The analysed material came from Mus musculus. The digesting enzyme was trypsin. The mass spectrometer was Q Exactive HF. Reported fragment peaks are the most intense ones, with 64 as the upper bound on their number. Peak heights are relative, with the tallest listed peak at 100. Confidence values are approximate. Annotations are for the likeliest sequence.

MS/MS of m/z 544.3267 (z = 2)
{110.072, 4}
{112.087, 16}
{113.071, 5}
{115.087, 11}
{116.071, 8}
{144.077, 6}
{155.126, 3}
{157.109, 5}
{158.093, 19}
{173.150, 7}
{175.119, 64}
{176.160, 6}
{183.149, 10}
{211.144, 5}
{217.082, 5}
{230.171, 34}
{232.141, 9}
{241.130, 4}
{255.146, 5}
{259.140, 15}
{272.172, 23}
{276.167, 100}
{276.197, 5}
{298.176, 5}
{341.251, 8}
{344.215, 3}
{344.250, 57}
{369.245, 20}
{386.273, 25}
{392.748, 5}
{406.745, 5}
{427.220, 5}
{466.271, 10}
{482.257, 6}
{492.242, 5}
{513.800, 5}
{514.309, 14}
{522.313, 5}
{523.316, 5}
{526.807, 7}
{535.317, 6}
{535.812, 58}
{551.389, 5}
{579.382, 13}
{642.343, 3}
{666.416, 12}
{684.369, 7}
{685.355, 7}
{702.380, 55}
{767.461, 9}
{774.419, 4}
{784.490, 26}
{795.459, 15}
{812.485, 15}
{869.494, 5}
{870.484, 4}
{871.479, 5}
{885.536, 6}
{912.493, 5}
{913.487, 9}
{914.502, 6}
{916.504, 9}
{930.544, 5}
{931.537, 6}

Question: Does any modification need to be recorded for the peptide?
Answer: Yes, this peptide has a TMT 6/10/11-plex tag on the N-terminus.

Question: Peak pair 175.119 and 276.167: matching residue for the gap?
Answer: Gap of 101.048 observed, consistent with residue mass 101.048 for threonine (T).

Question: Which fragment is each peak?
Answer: 175.119 [y1 +R]; 276.167 [y2 +T]; 492.242 [y4 +SE]; 702.380 [y6 +PI]; 386.273 [b1 +(tmt)-R]; 812.485 [b5]; 406.745 [b5 2+]; 157.109 [y1-H2O]; 158.093 [y1-NH3]; 259.140 [y2-NH3]; 684.369 [y6-H2O]; 685.355 [y6-NH3]; 579.382 [b3-NH3]; 666.416 [b4-NH3]; 795.459 [b5-NH3]; 784.490 [a5]; 535.317 [parent-H2O 2+]; 535.812 [parent-NH3 2+]; 183.149 [int. PI-CO]; 211.144 [int. PI]; 217.082 [int. SE]; 298.176 [int. PIS]; 427.220 [int. PISE]; 112.087 [R-NH3 immonium]; 230.171 [cleaved tag]

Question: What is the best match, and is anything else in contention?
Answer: (tmt)-RPISETR (fairly high, 95%)

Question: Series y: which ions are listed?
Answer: y1, y2, y4 and y6.

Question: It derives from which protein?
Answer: Titin (Ttn, A2ASS6), residues 29994 to 30000 (other genes whose proteins hold it: 1).